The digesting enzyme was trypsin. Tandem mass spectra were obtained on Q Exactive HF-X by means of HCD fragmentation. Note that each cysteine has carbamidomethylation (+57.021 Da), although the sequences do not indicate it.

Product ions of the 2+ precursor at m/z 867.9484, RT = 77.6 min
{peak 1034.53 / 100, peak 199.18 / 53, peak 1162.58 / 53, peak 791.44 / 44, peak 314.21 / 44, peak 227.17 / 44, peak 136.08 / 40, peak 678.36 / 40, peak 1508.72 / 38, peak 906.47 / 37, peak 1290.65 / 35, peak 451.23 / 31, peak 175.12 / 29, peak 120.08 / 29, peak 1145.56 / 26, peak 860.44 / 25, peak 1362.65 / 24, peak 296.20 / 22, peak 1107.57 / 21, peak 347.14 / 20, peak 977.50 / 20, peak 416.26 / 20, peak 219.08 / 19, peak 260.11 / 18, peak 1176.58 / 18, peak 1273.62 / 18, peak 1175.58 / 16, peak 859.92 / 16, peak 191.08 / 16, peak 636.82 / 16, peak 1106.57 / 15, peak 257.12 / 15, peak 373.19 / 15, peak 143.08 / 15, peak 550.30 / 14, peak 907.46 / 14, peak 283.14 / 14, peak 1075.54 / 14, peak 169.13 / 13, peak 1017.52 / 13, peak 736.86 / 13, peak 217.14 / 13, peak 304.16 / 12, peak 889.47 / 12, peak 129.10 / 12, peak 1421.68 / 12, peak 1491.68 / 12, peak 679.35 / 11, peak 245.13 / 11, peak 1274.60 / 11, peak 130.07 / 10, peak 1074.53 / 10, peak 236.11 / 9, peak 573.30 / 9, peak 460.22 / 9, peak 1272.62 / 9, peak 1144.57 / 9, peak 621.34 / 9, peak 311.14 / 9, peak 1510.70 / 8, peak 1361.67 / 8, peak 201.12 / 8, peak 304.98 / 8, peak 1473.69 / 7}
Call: IISMQQGADIGAVFER
Match probability: 99%
Elemental formula: C75H123N21O24S
Calculated mass: 1733.8771 Da
Error: +3.0 ppm
Share of listed intensity explained: 66%
Backbone bonds with an ion: 14 of 15
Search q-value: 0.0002
Order not shown by the fragments: none
Labelled peaks: y1 at 175.12, y2 at 304.16, y3 at 451.23, y4 at 550.30, y5 at 621.34, y6 at 678.36, y7 at 791.44, y8 at 906.47, y9 at 977.50, y10 at 1034.53, y11 at 1162.58, y12 at 1290.65, y13 at 1421.68, y14 at 1508.72, b2 at 227.17, b3 at 314.21, b5 at 573.30, y11-H2O at 1144.57, y11-NH3 at 1145.56, y12-H2O at 1272.62, y12-NH3 at 1273.62, y12-H2O++ at 636.82, y14-NH3 at 1491.68, b3-H2O at 296.20, a2 at 199.18, internal SM-CO at 191.08, internal IS at 201.12, internal SM at 219.08, internal QQ at 257.12, internal MQ at 260.11, internal SMQ at 347.14, internal ISMQ at 460.22, Imm-F at 120.08